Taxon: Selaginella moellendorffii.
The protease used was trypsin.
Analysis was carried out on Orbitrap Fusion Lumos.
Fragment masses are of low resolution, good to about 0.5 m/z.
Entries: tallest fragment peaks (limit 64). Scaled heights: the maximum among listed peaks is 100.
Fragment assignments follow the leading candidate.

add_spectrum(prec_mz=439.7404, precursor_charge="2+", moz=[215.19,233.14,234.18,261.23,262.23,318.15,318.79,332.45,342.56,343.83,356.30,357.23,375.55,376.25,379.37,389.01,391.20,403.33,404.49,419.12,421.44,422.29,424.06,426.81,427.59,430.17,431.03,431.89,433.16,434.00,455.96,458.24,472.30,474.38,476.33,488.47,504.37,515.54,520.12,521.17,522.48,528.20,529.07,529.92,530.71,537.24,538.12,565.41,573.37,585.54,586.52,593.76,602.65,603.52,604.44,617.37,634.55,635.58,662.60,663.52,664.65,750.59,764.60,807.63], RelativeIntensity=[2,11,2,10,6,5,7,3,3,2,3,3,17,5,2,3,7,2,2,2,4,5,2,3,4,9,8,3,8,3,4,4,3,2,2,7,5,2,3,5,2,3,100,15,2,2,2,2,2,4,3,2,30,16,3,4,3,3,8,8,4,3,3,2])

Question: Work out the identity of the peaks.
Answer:
ion	m/z
y3	375.55
b4	391.20
y4	488.47
b5	504.37
y5-H2O	585.54
b6	617.37
y6	750.59

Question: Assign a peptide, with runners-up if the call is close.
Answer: AGFDLLSR
Estimated confidence: 0.99

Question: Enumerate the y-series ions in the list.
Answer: y3, y4 and y6.

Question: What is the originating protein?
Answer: VWFA domain-containing protein (SELMODRAFT_444452, D8SAP2), residues 167 to 174; number of other genes with the same peptide: 1.

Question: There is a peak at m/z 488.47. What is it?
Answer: The peak at m/z 488.47 is assigned to y4, which represents the last 4 residues (LLSR), charge 1+.